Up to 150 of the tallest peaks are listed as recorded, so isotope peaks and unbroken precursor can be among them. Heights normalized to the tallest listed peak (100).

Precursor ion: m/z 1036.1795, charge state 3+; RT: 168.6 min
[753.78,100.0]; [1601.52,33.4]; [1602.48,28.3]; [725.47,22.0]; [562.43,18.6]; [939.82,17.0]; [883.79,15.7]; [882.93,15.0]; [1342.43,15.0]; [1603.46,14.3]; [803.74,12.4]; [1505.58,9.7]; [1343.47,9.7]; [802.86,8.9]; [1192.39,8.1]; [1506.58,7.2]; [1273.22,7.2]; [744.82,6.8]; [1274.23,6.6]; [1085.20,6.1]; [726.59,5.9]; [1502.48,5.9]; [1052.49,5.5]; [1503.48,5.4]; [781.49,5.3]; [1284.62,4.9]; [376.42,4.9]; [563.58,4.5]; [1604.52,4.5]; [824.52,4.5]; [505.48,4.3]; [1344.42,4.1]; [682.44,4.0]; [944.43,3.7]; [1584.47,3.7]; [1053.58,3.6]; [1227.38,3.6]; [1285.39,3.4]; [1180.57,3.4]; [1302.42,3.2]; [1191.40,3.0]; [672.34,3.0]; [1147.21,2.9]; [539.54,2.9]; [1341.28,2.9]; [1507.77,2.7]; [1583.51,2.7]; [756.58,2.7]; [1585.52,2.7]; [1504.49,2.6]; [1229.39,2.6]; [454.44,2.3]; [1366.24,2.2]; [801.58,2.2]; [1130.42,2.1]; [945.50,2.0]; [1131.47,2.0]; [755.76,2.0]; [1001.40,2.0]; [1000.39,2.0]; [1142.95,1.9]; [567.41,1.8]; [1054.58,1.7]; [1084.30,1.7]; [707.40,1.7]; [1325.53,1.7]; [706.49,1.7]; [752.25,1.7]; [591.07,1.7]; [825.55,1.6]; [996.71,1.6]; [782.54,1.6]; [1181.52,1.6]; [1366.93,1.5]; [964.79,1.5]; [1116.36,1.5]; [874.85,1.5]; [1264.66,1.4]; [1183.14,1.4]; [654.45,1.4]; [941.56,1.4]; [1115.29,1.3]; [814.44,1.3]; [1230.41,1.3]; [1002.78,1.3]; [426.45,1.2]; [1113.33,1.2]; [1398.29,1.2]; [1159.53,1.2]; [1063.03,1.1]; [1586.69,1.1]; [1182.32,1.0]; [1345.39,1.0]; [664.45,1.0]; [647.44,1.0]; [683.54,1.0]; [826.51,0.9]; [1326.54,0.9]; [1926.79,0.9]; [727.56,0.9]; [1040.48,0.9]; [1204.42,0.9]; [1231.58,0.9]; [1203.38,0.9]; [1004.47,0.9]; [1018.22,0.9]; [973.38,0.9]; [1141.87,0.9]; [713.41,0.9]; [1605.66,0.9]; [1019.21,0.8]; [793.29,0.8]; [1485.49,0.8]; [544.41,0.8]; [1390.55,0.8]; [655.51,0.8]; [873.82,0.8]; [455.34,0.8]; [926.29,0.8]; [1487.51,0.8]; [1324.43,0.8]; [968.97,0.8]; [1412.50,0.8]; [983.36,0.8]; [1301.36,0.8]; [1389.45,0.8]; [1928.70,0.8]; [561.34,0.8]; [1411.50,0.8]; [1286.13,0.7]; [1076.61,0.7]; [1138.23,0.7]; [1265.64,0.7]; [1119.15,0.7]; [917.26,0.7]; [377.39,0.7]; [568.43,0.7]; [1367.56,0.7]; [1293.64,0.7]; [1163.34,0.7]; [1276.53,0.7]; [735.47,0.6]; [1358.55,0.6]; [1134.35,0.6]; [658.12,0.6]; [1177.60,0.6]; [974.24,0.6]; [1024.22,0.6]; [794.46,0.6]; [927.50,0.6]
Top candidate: AQILLDC[Carbamidomethyl]GEDNIC[Carbamidomethyl]VPDLQLDVYGEK[TMT6plex] (confidence 0.99)
Elemental formula: C131[13C]4H217N32[15N]O46S2
Calculated monoisotopic mass: 3105.5201 Da
Precursor error: -1.1 ppm
Bond coverage: 13 of 24
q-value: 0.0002
From protein: Integrin alpha-5 (Itga5, P11688)
Residues: 642-666
Residues the ladder does not order: A1-L4, D6-C7, G8-N11, P15-L17, L19-D20, G23-E24
Peak annotations:
y11²⁺: 753.78
b14: 1601.52
b14 13C: 1602.48
y4: 725.47
y3: 562.43
y14²⁺: 939.82
y13²⁺: 882.93
b12: 1342.43
y11: 1505.58
b12 13C: 1343.47
y12²⁺: 802.86
y11 13C: 1506.58
b22²⁺: 1273.22
y4 13C: 726.59
b13: 1502.48
y7: 1052.49
b13 13C: 1503.48
y20²⁺: 1284.62
y3 13C: 563.58
y5: 824.52
y7 13C: 1053.58
y8: 1180.57
b21²⁺: 1191.40
y18²⁺: 1147.21
y21²⁺: 1341.28
b14-H2O: 1583.51
b11: 1229.39
b24²⁺: 1366.24
b14²⁺: 801.58
y5 13C: 825.55
y8 13C: 1181.52
b11 13C: 1230.41

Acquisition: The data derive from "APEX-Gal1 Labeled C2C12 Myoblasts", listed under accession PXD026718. The sample is from Mus musculus. Sample details: strain: C2C12; material: myoblast cells; treatment: APEX-galectin-1 proximity labeling; extract: streptavidin enrichment of biotinylated proteins. Peptides were produced with trypsin as the protease. Peptides were fragmented with CID and the spectra were recorded on Orbitrap Fusion. Fragments were measured at unit resolution, so match them within 0.5 m/z.